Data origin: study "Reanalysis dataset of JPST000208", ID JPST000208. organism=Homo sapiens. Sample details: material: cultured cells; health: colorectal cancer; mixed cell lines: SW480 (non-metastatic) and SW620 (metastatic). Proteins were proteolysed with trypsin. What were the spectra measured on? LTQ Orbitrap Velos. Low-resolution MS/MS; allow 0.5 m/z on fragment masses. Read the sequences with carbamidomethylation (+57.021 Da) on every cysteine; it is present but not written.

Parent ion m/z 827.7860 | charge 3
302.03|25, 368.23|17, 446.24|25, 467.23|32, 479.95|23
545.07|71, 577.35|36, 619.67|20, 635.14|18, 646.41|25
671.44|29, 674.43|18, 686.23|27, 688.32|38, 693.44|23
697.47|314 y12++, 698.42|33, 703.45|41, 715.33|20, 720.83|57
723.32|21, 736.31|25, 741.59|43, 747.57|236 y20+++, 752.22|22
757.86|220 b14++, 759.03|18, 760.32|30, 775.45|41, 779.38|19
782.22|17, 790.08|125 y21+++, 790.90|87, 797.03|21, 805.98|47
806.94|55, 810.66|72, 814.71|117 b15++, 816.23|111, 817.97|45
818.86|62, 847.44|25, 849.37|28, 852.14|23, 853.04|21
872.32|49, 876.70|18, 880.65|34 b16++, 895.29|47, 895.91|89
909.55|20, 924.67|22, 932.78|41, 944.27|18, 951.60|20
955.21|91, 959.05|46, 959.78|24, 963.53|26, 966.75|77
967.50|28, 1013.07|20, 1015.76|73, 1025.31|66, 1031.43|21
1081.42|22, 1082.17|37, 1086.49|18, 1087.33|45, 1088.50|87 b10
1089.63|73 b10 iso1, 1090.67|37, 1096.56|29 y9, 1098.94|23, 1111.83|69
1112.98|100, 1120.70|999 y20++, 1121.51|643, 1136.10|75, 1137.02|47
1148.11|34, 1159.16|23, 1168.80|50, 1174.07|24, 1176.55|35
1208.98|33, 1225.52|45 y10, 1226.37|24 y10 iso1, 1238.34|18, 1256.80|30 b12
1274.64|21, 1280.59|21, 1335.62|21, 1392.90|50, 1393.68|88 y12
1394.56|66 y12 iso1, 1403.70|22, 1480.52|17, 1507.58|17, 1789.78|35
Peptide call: IKPLKLPQGLPAEENMSNTCLK (prob. 99%)
Mods: only the fixed ones
Monoisotopic mass: 2480.3131 Da
Share of listed intensity explained: 40%
Bonds covered: 8 of 21
Neutral mass: 2480.336 Da
Residues the ladder does not order: P3-L10, P11-A12, S17-K22